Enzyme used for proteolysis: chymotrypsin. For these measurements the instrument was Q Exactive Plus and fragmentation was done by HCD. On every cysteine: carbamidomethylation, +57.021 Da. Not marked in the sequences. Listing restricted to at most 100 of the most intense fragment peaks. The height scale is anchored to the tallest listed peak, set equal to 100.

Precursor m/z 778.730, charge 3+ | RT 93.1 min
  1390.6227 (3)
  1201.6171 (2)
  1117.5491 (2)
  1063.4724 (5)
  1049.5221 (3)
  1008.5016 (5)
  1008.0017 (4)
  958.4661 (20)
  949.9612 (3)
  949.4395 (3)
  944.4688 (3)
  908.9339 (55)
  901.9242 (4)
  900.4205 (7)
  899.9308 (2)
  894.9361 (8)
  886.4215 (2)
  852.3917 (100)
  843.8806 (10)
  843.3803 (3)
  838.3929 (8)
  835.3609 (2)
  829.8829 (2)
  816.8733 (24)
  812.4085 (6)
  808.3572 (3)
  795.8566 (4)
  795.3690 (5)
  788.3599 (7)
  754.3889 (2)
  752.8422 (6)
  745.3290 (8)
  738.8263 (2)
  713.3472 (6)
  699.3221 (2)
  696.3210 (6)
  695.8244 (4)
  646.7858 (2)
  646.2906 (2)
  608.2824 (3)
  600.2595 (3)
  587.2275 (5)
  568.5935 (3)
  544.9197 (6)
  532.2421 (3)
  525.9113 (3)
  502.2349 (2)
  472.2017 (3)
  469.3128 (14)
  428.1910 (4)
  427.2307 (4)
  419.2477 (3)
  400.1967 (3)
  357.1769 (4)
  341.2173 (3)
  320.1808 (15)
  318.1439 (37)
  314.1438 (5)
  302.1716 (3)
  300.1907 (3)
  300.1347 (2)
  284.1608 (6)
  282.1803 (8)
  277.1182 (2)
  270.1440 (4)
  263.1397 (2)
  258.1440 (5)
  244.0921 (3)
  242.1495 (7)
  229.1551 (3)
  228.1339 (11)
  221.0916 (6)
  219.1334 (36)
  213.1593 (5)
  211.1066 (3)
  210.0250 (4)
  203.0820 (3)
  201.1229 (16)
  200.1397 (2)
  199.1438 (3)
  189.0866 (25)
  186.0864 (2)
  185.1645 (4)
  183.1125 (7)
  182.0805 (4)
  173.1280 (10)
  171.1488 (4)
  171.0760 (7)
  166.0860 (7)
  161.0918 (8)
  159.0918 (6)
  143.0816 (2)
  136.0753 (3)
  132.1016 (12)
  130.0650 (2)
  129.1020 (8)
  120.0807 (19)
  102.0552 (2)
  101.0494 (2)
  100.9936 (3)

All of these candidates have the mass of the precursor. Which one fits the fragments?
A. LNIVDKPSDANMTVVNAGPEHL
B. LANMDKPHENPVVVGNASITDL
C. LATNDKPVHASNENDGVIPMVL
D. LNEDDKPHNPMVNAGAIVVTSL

LNEDDKPHNPMVNAGAIVVTSL, choice D. Count the b and y ions that match: 3 for A, 1 for B, 1 for C and 21 for D.

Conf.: 0.99
Identified fragments:
m/z 102.06: immonium E
m/z 132.10: y1
m/z 161.09: TS-CO internal
m/z 171.08: TS-H2O internal
m/z 171.15: VV-CO internal
m/z 185.16: IV-CO internal
m/z 186.09: NA internal
m/z 189.09: TS internal
m/z 199.14: VV internal
m/z 200.14: a2
m/z 201.12: y2-H2O
m/z 211.11: b2-NH3
m/z 213.16: IV internal
m/z 219.13: y2
m/z 228.13: b2
m/z 242.15: GAI internal
m/z 244.09: NE internal
m/z 282.18: VVT-H2O internal
m/z 300.19: VVT internal
m/z 302.17: y3-H2O
m/z 314.14: NAGA internal
m/z 320.18: y3
m/z 341.22: GAIV internal
m/z 357.18: b3
m/z 419.25: y4
m/z 472.20: b4
m/z 532.24: b9^2
m/z 587.23: b5
m/z 646.29: b11^2
m/z 695.82: b12^2
m/z 696.32: b12^2 iso1
m/z 752.84: b13^2
m/z 788.36: b14^2
m/z 808.36: b15-NH3^2
m/z 816.87: b15^2
m/z 843.38: b16-H2O^2
m/z 843.88: b16-NH3^2
m/z 852.39: b16^2
m/z 899.93: b17-H2O^2
m/z 900.42: b17-NH3^2
m/z 908.93: b17^2
m/z 949.44: b8
m/z 949.96: b18-NH3^2
m/z 958.47: b18^2
m/z 1008.00: b19^2
m/z 1008.50: b19^2 iso1
m/z 1049.52: b20-H2O^2
m/z 1063.47: b9
m/z 1390.62: b12